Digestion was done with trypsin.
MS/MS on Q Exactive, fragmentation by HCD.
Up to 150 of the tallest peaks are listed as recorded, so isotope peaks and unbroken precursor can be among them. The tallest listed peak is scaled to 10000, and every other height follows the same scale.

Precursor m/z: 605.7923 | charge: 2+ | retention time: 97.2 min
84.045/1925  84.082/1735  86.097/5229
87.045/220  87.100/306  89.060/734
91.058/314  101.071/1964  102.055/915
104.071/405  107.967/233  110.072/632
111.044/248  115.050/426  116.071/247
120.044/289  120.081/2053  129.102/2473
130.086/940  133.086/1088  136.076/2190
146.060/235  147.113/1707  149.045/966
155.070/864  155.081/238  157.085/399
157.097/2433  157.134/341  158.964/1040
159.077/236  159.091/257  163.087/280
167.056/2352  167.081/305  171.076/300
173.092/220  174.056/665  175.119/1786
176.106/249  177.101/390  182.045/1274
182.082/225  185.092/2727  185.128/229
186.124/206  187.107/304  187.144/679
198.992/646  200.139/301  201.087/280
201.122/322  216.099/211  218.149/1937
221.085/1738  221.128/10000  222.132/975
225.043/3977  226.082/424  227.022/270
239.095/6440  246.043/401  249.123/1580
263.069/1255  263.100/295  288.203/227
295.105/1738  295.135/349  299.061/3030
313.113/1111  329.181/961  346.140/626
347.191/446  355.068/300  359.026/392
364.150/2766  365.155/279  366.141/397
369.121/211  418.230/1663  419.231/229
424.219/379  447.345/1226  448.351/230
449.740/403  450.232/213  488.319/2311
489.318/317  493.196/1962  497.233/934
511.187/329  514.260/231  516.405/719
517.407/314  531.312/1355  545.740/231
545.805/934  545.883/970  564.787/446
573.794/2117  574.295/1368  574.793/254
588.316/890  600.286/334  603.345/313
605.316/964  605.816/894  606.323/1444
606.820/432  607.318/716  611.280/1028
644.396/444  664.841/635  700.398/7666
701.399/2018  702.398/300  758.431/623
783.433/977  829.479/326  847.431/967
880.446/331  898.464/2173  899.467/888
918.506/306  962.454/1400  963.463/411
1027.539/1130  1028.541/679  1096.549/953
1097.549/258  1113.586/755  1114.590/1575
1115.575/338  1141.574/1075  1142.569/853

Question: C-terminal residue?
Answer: Arginine, symbol R.

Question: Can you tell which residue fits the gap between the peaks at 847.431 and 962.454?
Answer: Peak-to-peak difference 115.023; matches aspartate (D), residue mass 115.027.

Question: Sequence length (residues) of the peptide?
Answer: Length: 10 residues.

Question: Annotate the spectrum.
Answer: 175.119 (y1); 288.203 (y2); 488.319 (y4); 603.345 (y5); 700.398 (y6); 847.431 (y7); 424.219 (y7²⁺); 962.454 (y8); 249.123 (b2); 364.150 (b3); 511.187 (b4); 783.433 (y7-CH4SO); 898.464 (y8-CH4SO); 346.140 (b3-H2O); 221.128 (a2); 573.794 (precursor-CH4SO²⁺); 86.097 (imm. L/I); 120.081 (imm. F); 87.100 (imm. L/I 13C); 222.132 (a2 13C); 365.155 (b3 13C); 489.318 (y4 13C); 574.295 (precursor-CH4SO²⁺ 13C); 574.793 (precursor-CH4SO²⁺ 13C2); 701.399 (y6 13C); 702.398 (y6 13C2); 899.467 (y8-CH4SO 13C); 963.463 (y8 13C)

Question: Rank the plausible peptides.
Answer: {"TFDM[Oxidation]PDSLIR": "very strong, 99%"}

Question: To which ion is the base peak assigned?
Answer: The peak at m/z 221.128 is the ion a2, which here means the first 2 residues (TF), charge 1+, minus CO.